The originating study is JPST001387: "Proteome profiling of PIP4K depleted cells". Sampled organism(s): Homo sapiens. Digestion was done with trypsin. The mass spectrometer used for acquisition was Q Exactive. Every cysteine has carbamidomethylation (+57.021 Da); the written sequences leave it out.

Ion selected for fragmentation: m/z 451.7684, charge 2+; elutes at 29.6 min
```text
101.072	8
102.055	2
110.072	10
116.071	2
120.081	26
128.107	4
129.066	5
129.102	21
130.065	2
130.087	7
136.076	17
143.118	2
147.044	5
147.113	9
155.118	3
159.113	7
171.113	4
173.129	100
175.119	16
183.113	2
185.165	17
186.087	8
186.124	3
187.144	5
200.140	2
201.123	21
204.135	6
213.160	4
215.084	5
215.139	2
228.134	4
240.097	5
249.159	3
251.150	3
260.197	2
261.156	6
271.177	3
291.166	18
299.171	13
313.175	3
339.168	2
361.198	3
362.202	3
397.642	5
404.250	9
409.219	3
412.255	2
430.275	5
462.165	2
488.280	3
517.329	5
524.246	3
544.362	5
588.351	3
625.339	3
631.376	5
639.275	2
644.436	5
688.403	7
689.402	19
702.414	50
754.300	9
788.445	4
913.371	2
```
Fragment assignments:
y1 +K	147.113
y2 +G	204.135
y3 +S	291.166
y4 +L	404.250
y5 +L	517.329
y6 +N	631.376
y7 +A	702.414
b2 +TV	201.123
y1-H2O	129.102
y1-NH3	130.087
y2-H2O	186.124
b2-H2O	183.113
a2	173.129
VA-CO internal	143.118
VA internal	171.113
AN internal	186.087
NL-CO internal	200.140
NL internal	228.134
ANL internal	299.171
ANLL internal	412.255
Match: TVANLLSGK
Assignment confidence: 0.99
PTMs: none | Theoretical neutral mass: 901.5233 Da | Precursor error: -1.1 ppm | Cleavages seen: 7 of 8 | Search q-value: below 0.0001 | From protein: Treacle protein (TCOF1, Q13428) | Protein positions: 147-155 | Measured neutral mass: 901.522 Da